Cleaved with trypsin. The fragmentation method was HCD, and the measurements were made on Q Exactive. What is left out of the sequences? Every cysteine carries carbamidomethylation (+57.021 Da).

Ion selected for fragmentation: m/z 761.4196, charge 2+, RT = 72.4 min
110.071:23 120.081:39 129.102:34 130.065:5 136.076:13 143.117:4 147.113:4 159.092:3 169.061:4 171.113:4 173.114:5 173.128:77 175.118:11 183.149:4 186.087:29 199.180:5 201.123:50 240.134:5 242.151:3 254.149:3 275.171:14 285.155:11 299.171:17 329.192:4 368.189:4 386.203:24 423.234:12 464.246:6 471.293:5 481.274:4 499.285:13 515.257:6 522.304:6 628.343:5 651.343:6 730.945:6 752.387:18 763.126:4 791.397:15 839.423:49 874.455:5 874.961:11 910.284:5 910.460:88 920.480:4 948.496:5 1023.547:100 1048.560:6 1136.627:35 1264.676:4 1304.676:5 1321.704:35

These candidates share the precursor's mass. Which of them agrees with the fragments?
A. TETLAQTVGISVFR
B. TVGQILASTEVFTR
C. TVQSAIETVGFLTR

Option B. b and y ions with a match: 1 for A, 14 for B and 3 for C.

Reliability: 0.99
Explained peaks: {"y9": 1023.547, "y8": 910.460, "a2": 173.128, "b2": 201.123, "y7": 839.423, "imm F": 120.081, "y10": 1136.627, "y12": 1321.704, "int(GQ)": 186.087, "b4": 386.203, "y6": 752.387, "int(GQI)": 299.171, "b5": 499.285, "y3": 423.234, "y1": 175.118, "int(VGQ)": 285.155, "y4": 522.304, "y5": 651.343, "b3-H2O": 240.134, "y12-NH3": 1304.676, "a5": 471.293, "y11": 1264.676, "b4-H2O": 368.189, "b5-H2O": 481.274, "int(QI)": 242.151}